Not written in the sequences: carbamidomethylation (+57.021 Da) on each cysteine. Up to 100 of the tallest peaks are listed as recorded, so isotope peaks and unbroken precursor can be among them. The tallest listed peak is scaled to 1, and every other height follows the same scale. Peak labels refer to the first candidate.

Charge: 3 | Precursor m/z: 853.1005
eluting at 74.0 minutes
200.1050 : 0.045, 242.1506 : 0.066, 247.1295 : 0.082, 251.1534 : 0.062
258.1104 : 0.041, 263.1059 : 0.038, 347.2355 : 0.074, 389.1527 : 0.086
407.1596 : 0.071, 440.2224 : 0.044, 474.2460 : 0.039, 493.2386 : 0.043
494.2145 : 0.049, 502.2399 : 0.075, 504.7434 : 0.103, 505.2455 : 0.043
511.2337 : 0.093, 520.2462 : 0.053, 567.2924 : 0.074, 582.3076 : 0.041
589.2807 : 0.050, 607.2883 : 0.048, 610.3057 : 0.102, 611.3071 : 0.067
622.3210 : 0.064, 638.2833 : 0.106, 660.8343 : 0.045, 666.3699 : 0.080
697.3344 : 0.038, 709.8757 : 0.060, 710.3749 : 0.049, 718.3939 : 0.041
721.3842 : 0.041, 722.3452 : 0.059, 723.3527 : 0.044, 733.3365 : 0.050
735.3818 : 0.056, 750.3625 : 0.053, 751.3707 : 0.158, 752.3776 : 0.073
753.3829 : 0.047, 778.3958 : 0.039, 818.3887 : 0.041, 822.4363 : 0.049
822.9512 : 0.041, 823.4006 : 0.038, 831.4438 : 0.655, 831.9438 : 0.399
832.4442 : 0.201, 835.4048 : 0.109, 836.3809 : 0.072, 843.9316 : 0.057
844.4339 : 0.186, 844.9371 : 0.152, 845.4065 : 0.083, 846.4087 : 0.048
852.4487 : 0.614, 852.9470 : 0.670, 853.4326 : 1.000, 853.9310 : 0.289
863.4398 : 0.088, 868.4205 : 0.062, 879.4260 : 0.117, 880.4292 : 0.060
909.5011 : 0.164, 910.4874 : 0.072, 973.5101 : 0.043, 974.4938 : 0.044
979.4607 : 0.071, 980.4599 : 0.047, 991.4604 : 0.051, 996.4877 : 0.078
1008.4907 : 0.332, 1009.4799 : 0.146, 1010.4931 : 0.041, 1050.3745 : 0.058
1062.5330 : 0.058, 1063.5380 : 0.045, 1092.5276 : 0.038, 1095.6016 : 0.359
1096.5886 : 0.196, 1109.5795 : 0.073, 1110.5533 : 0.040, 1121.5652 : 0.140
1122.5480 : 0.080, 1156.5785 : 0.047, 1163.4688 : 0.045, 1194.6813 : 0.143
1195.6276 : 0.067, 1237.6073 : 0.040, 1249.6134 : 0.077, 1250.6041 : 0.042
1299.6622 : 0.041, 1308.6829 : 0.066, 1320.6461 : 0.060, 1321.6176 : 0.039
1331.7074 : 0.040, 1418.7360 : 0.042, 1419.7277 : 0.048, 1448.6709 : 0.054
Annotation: 247.1295 -> y2; 251.1534 -> b2; 440.2224 -> b7++; 504.7434 -> b8++; 505.2455 -> b8++ 13C; 610.3057 -> y10-H2O++; 638.2833 -> b5; 660.8343 -> b11++; 709.8757 -> y12-H2O++; 710.3749 -> y12-H2O++ 13C; 721.3842 -> y6-H2O; 722.3452 -> y6-NH3; 723.3527 -> y6-NH3 13C; 751.3707 -> b6; 752.3776 -> b6 13C; 753.3829 -> b6 13C2; 868.4205 -> y7; 879.4260 -> b7; 880.4292 -> b7 13C; 979.4607 -> y8-NH3; 980.4599 -> y8-NH3 13C; 991.4604 -> b8-NH3; 996.4877 -> y8; 1008.4907 -> b8; 1092.5276 -> y9-NH3; 1109.5795 -> y9; 1121.5652 -> b9; 1237.6073 -> y10; 1249.6134 -> b10; 1308.6829 -> y11; 1320.6461 -> b11; 1418.7360 -> y12-H2O; 1419.7277 -> y12-NH3
Best hit: LHEEEIQELQAQIQEQHVQID - very high
Formula: C109H173N31O40; Calculated mass: 2556.2456 Da; Error: +13.3 ppm; Backbone bonds with an ion: 12 of 20; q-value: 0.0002; Source protein: Vimentin (VIM, P08670); Protein positions: 237-257

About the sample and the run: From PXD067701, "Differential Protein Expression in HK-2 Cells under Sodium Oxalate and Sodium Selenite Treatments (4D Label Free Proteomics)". Sample origin: Homo sapiens. Conditions of this sample: strain: HK-2; material: cells. The protein sample was treated with trypsin for digestion. The fragmentation method was HCD, and the measurements were made on Q Exactive.